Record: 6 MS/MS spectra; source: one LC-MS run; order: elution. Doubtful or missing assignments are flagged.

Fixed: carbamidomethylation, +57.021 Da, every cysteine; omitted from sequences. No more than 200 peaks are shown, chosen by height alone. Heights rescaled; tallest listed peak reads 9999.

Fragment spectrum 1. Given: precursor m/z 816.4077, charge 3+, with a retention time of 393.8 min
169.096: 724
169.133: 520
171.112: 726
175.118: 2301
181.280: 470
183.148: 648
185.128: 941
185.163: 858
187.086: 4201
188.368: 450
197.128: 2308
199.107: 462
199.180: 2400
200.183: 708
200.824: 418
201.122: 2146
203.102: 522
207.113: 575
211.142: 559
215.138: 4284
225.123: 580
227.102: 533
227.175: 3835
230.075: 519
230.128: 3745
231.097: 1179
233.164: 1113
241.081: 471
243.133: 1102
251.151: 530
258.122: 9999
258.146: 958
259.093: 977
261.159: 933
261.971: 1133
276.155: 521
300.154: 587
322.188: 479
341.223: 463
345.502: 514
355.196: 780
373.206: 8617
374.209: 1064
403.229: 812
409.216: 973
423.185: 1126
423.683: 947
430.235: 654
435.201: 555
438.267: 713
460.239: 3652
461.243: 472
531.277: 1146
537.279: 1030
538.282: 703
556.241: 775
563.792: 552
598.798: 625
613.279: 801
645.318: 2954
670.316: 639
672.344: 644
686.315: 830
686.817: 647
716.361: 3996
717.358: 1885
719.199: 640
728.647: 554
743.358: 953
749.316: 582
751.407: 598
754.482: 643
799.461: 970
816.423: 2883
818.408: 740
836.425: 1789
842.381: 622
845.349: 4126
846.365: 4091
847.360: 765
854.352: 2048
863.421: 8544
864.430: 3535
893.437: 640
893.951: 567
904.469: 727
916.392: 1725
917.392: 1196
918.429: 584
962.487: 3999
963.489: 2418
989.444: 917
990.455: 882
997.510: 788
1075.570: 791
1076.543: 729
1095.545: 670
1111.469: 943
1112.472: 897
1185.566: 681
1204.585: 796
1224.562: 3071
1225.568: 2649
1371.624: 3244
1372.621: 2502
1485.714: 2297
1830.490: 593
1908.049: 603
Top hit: AWISNSEHADIFLVFANASPEK with an M+1 precursor
P(correct): 99%
Peak annotations: 258.122 = b2+, 373.206 = y3+, 863.421 = y8+, 962.487 = y9+, 716.361 = y7+, 230.128 = a2+, 460.239 = y4+, 864.430 = y8+ isotope, 1371.624 = b12+, 1224.562 = b11+, 645.318 = y6+, 1225.568 = b11+ isotope, 1372.621 = b12+ isotope, 963.489 = y9+ isotope, 201.122 = internal-IS, 717.358 = y7+ isotope, 531.277 = y5+, 233.164 = internal-IF-CO, 374.209 = y3+ isotope, 258.146 = y2-H2O+, 1111.469 = b10+, 261.159 = internal-IF, 1112.472 = b10+ isotope, 686.315 = b12++, 1075.570 = y10+, 355.196 = y3-H2O+, 556.241 = b10++, 686.817 = b12++ isotope, 300.154 = internal-ADI, 227.102 = internal-PE, 276.155 = y2+, 461.243 = y4+ isotope, 199.107 = internal-PE-CO

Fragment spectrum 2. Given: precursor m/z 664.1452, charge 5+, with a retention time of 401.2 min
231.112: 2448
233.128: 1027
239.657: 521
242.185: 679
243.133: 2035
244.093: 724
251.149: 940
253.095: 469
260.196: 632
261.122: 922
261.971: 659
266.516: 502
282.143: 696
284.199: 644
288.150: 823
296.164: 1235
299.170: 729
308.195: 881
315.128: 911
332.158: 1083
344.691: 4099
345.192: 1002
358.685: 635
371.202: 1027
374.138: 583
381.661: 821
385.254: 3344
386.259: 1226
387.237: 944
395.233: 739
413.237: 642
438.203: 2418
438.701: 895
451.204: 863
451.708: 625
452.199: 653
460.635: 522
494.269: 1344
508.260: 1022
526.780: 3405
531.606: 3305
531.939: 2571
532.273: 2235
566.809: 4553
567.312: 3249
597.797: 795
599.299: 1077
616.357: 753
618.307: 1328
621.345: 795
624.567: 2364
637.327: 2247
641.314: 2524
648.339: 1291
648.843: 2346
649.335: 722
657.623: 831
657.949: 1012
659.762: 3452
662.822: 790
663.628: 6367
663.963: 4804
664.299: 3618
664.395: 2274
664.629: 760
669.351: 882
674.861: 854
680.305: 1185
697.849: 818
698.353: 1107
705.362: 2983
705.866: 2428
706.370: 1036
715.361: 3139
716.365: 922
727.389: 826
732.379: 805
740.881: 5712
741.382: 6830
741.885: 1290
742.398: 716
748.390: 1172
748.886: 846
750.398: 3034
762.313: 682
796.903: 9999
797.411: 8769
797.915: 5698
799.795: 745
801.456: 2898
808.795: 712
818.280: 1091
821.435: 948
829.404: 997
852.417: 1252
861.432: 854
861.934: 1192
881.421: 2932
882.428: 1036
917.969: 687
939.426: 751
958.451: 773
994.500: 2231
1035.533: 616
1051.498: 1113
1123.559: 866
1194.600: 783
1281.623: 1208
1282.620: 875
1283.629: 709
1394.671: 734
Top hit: KHDLPPLPYAYNALEPTISAEIMELHHSK with an M+2 precursor
P(correct): 99%
Peak annotations: 796.903 = y14++, 797.411 = y14++ isotope, 741.382 = b13++ isotope, 740.881 = b13++, 797.915 = y14++ 2nd isotope, 566.809 = b10++, 344.691 = b6++, 531.606 = y14+++, 567.312 = b10++ isotope, 705.362 = b12++, 881.421 = y7+, 801.456 = b7+, 531.939 = y14+++ isotope, 641.314 = y11++, 705.866 = b12++ isotope, 648.843 = b11++ isotope, 532.273 = y14+++ 2nd isotope, 994.500 = y8+, 243.133 = internal-LE, 494.269 = b4+, 648.339 = b11++, 741.885 = b13++ 2nd isotope, 852.417 = y15-H2O++, 296.164 = b5++, 1281.623 = y11+, 861.934 = b15++, 680.305 = internal-PYAYNA, 698.353 = y12++ isotope, 332.158 = internal-PYA, 599.299 = internal-PTISAE, 882.428 = y7+ isotope, 706.370 = b12++ 2nd isotope, 371.202 = y3+, 233.128 = internal-PY-CO, 508.260 = y4+, 345.192 = b6++ isotope, 251.149 = internal-LH, 261.122 = internal-PY, 308.195 = internal-LPP, 1282.620 = y11+ isotope, 1123.559 = y9+, 861.432 = y15++, 697.849 = y12++, 732.379 = y6-H2O+, 621.345 = y5+, 597.797 = y10++, 1194.600 = y10+, 299.170 = internal-NAL, 1283.629 = y11+ 2nd isotope, 917.969 = y16++

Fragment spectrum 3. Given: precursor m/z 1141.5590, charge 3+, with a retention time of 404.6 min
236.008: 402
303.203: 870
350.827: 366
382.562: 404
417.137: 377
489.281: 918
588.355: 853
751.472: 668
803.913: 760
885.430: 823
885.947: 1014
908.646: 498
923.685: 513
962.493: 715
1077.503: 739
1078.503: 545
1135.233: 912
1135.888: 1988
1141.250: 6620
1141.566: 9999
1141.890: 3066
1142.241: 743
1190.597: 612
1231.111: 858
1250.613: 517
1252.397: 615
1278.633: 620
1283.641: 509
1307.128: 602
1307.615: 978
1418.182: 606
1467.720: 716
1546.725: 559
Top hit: NLTEVLADREQISHYMQTTLDSATDVWGVK with an M+2 precursor
P(correct): 45%
Also possible: NLTEVLADREQISHYMQ[Deamidated]TTLDSATDVWGVK with an M+1 precursor, probability 45%; something else, probability 10%
The extra dalton could be deamidation or an isotope peak.
Peak annotations, taking the likeliest candidate: 489.281 = y4+, 1135.233 = precursor-NH3+++, 303.203 = y3+, 588.355 = y5+, 885.430 = b15++, 803.913 = b14++, 1077.503 = y10+, 962.493 = y9+, 1190.597 = y11+, 1546.725 = y27++, 1078.503 = y10+ isotope

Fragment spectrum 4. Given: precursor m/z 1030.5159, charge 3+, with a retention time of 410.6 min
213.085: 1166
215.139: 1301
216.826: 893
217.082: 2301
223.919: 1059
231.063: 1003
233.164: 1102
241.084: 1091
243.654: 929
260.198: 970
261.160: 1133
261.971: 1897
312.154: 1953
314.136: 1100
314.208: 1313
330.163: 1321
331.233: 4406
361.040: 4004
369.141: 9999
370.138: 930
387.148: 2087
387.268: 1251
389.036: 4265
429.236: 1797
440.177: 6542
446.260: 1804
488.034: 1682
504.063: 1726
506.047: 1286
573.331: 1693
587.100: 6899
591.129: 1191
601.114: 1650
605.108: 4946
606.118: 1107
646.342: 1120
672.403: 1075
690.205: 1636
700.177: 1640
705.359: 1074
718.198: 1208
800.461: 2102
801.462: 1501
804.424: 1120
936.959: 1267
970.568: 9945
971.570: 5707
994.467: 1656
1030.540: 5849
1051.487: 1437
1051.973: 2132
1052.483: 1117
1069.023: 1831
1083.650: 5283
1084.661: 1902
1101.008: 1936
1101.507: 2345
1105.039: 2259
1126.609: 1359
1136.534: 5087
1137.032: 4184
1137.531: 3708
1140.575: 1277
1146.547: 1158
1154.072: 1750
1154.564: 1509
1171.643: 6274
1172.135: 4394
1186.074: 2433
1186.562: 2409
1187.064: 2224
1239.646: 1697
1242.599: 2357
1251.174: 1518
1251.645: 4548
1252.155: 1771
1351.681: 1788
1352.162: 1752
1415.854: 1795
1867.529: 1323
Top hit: EEQAECPDTADAEKVAFLLGIQVADLVR with an M+2 precursor
P(correct): 90%
Peak annotations: 369.141 = b3-H2O+, 970.568 = y9+, 440.177 = b4-H2O+, 971.570 = y9+ isotope, 1083.650 = y10+, 800.461 = y7+, 387.148 = b3+, 1084.661 = y10+ isotope, 573.331 = y5+, 1251.174 = y23++, 801.462 = y7+ isotope, 387.268 = y3+, 314.136 = internal-PDT, 241.084 = b2-H2O+, 672.403 = y6+

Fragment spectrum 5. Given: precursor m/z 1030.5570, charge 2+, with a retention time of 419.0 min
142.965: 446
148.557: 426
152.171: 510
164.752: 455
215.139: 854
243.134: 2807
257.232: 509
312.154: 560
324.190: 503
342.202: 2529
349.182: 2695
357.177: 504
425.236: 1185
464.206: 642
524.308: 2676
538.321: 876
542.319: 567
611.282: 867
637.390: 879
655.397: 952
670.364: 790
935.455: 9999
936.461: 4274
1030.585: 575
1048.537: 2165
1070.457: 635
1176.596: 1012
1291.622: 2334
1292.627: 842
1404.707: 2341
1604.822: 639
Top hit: ELVLSLLDQLPNLFDSSR with an M+1 precursor
P(correct): 99%
Peak annotations: 935.455 = y8+, 936.461 = y8+ isotope, 243.134 = b2+, 349.182 = y3+, 524.308 = b5-H2O+, 342.202 = b3+, 1404.707 = y12+, 1291.622 = y11+, 1048.537 = y9+, 1176.596 = y10+, 655.397 = b6+, 637.390 = b6-H2O+, 611.282 = y5+, 215.139 = a2+, 1292.627 = y11+ isotope, 464.206 = y4+, 1604.822 = y14+, 542.319 = b5+, 357.177 = internal-LDQ, 324.190 = b3-H2O+

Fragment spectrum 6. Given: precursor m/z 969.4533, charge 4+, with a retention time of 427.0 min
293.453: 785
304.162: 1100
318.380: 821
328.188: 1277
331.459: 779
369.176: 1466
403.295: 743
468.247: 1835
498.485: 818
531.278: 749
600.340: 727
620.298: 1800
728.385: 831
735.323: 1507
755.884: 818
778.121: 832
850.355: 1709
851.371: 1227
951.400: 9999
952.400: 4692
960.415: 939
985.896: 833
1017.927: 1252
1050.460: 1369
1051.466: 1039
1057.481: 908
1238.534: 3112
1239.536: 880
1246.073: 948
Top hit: DIVSALECEDLEQDVQTYEGLLLSTVTDDSTQER with an M+3 precursor
P(correct): 80%
Also possible: something else, probability 20%
Peak annotations: 951.400 = y8+, 952.400 = y8+ isotope, 1238.534 = y11+, 468.247 = b5-H2O+, 620.298 = y5+, 850.355 = y7+, 735.323 = y6+, 1050.460 = y9+, 328.188 = b3+, 304.162 = y2+, 1051.466 = y9+ isotope, 1239.536 = y11+ isotope, 728.385 = b7+

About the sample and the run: Derived from Trichoplax sp. H2. The sample: material: whole animals. The enzyme used for digestion was trypsin. The spectra come from Q Exactive, and fragmentation was by HCD.